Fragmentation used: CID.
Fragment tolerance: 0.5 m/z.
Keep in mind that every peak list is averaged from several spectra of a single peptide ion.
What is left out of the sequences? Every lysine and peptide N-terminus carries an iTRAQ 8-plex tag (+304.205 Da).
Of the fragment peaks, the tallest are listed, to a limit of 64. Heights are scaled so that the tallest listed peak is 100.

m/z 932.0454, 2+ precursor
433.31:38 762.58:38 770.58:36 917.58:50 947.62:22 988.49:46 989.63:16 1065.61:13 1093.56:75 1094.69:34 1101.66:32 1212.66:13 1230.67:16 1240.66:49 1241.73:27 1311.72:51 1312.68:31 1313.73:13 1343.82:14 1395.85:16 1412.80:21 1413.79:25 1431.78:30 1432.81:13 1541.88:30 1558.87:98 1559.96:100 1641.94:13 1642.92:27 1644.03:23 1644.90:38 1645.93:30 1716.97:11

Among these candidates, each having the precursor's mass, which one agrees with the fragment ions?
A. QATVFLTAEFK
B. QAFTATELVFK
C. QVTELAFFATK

Best fit: C
Tally of matched b and y ions: 3 for A, 3 for B and 11 for C.

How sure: near certain, 99%
Marked peaks: 770.58: y_4 | 917.58: y_5 | 988.49: y_6 | 1101.66: y_7 | 1230.67: y_8 | 433.31: b_1 | 762.58: b_4 | 1093.56: b_7 | 1240.66: b_8 | 1311.72: b_9 | 1412.80: b_10 | 1413.79: y_10-NH3 | 1395.85: b_10-NH3 | 1065.61: a_7 | 1212.66: y_8-H2O or a_8 | 989.63: y_6 isotope | 1094.69: b_7 isotope | 1241.73: b_8 isotope | 1312.68: b_9 isotope